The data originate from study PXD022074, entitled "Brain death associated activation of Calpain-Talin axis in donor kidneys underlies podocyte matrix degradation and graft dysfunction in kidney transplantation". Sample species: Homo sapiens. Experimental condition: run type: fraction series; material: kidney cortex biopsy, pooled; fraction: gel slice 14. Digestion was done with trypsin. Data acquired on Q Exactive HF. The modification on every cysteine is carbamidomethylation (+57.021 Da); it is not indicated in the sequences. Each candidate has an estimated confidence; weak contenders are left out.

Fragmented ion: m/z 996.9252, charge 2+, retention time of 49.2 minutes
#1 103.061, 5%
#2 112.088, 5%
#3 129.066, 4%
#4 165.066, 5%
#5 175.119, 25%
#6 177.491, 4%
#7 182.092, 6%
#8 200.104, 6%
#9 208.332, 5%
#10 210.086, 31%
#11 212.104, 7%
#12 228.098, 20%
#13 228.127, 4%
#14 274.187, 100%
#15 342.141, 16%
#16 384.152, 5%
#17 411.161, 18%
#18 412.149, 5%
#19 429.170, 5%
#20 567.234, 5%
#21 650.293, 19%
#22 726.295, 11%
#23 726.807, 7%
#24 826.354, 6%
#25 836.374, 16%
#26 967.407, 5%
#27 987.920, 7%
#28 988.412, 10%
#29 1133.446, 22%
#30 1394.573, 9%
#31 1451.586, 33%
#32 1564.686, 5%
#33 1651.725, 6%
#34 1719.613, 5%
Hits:
1. [Acetyl]-NANSLGGGFHCWTCDVR (0.90)
PTMs: acetylation on the N-terminus
Formula: C83H121N27O27S2
Calculated monoisotopic mass: 1991.8367 Da
Share of listed intensity explained: 87%
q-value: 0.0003
Protein match: Glycine amidinotransferase, mitochondrial (GATM, P50440)
Location: 397-413
Protein's organism: Homo sapiens
Order not fixed by the main ion series: N1-A2, G7-F9, H10-C11, T13-D15
Peak annotations: 175.12 -> y1+ | 274.19 -> y2+ | 650.29 -> y5+ | 836.37 -> y6+ | 1133.45 -> y8+ | 567.23 -> y8++ | 1394.57 -> y11+ | 1451.59 -> y12+ | 726.30 -> y12++ | 1564.69 -> y13+ | 1651.73 -> y14+ | 826.35 -> y14++ | 228.10 -> b2+ | 342.14 -> b3+ | 429.17 -> b4+ | 210.09 -> b2-H2O+ | 411.16 -> b4-H2O+ | 412.15 -> b4-NH3+ | 129.07 -> a1+ | 200.10 -> a2+ | 987.92 -> precursor-H2O++ | 988.41 -> precursor-NH3++ | 112.09 -> imm. R-NH3